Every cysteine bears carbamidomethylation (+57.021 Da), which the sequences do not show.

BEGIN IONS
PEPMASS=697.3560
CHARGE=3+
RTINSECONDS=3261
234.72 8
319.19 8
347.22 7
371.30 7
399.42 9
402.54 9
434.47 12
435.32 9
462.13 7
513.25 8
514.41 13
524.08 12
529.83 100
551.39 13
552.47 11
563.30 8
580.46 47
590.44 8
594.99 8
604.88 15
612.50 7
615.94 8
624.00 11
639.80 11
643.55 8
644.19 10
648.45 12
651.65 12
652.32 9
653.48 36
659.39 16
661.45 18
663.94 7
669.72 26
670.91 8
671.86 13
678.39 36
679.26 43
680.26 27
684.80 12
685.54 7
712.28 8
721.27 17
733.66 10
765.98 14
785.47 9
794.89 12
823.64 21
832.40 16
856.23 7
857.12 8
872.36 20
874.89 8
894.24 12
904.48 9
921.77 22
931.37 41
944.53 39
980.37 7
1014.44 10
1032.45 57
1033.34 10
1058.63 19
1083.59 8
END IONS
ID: LAEIFDELTPEEGEAVVTK
Confidence: about even, 60%
Assignments:
y10^2 529.83
b9 1032.45
y11^2 580.46
b8 931.37
b17^2 921.77
b16^2 872.36
y10 1058.63
y8 or y15^2 832.40
b9+i 1033.34
b9-18 1014.44
y3 347.22

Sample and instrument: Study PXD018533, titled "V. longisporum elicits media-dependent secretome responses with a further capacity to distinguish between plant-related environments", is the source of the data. Species of origin: Verticillium longisporum. Conditions of this sample: strain: Vl43; material: culture supernatant (exoproteome); medium: simulated xylem medium; time: 4 days in test medium after 4 days pre-culture. The protease used was trypsin. Precursors were fragmented using CID; instrument: LTQ Orbitrap Velos. MS2 resolution: low (0.5 m/z tolerance).